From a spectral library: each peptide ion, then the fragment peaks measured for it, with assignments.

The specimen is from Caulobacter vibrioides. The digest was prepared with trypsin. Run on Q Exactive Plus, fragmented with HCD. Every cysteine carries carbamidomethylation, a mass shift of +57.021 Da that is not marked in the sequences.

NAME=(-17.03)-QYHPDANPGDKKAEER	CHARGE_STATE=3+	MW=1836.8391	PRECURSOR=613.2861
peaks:
    1029.526=47.1 (y9)
    809.326=22.3 (b7)
    713.850=100.0 (y13²⁺)
    705.336=21.6 (y13-NH3²⁺)
    632.337=27.4 (y5)
    608.309=26.2 (y11²⁺ isotope)
    607.812=18.7 (y11²⁺)
    504.237=59.8 (y4)
    412.161=91.9 (b3)
    384.167=25.6 (a3)
    380.718=33.3 (y6²⁺)
    358.069=58.5
    357.068=25.4
    356.070=30.1
    304.161=22.1 (y2)
    175.119=15.7 (y1)
    156.077=27.4
    129.102=20.2
P(correct): 99%

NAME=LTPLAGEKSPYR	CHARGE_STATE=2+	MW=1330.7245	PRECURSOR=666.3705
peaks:
    1117.598=20.2 (y10)
    1020.542=7.8 (y9)
    907.463=29.6 (y8)
    836.428=23.2 (y7)
    779.407=2.5 (y6)
    657.362=1.7 (precursor-H2O²⁺)
    650.363=7.5 (y5)
    609.829=6.2 (y11²⁺)
    559.304=100.0 (y10²⁺)
    522.269=8.9 (y4)
    510.775=8.7 (y9²⁺)
    454.233=13.6 (y8²⁺)
    435.236=2.4 (y3)
    397.280=1.6
    359.027=9.7
    355.066=1.5
    282.181=6.3 (internal PLA)
    225.043=1.5
    215.139=10.4 (b2)
    211.144=14.3 (internal PL)
    187.144=14.2 (a2)
    185.127=1.7 (internal LA)
    183.149=24.6 (internal PL-CO)
    175.119=6.4 (y1)
    172.071=2.3
    169.134=2.0
    152.108=2.0
    142.123=2.9
    136.075=1.9 (Imm-Y)
    129.102=5.3
    125.107=1.5
    110.072=1.5
P(correct): 99%